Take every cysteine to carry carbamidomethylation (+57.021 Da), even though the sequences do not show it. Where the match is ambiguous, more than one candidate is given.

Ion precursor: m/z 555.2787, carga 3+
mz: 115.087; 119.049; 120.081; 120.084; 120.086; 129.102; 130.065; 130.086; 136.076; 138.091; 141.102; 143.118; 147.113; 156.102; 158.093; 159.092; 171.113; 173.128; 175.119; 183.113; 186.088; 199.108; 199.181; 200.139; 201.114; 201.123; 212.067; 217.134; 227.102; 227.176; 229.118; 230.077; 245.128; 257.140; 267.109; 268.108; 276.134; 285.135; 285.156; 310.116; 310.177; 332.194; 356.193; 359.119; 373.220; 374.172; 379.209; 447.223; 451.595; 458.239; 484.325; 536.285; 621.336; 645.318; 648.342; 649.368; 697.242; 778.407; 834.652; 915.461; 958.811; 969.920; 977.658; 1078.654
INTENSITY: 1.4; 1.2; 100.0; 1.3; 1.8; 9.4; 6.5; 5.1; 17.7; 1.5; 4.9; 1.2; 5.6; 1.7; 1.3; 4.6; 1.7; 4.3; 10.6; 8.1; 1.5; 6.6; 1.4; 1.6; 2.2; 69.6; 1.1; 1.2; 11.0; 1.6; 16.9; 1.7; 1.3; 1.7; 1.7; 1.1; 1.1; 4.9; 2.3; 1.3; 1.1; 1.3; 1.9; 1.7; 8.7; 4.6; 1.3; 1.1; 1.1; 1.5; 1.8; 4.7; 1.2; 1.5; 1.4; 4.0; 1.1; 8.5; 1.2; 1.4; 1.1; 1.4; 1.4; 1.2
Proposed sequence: DLFPEFHELYPTR
Estimated confidence: 99%
Formula: C79H110N18O22
Calculated mass: 1662.8042 Da
Precursor mass error: +6.0 ppm
Intensity explained: 75%
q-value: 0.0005
Protein match: Alpha-1,4 glucan phosphorylase (DYL72_16435, A0A191W971)
Residues: 450-462
Protein's organism: Vibrio anguillarum
Neutral mass: 1662.814 Da
Residues whose order the peaks leave open: D1-L2, F3-F6, P11-T12
Ions assigned:
y1 175.119
y3 373.220
y4 536.285
y5 649.368
y6 778.407
y7 915.461
y7++ 458.239
b2 229.118
y1-NH3 158.093
y3-NH3 356.193
a2 201.123
internal PT-CO 171.113
internal PT 199.108
internal FP-CO 217.134
internal PE 227.102
internal FP 245.128
internal FH-CO 257.140
internal HE 267.109
internal FH 285.135
internal FPE 374.172
imm(F) 120.081
imm(Y) 136.076

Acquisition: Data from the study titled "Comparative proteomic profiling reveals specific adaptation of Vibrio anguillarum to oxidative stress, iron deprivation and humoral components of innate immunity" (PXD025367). The sample derives from Vibrio anguillarum. Cultures in LB with 2% salt (LBs20) at 25°C harvested at several OD600 values or grown in M9va with salmon serum; pellet and secretome separated, bead homogenization, TCA precipitation, trypsin digestion, nanoLC-MS/MS on Ultimate 3000 with Q Exactive. Peptides were produced with trypsin as the protease. The measurements used Q Exactive as the mass spectrometer and HCD for fragmentation.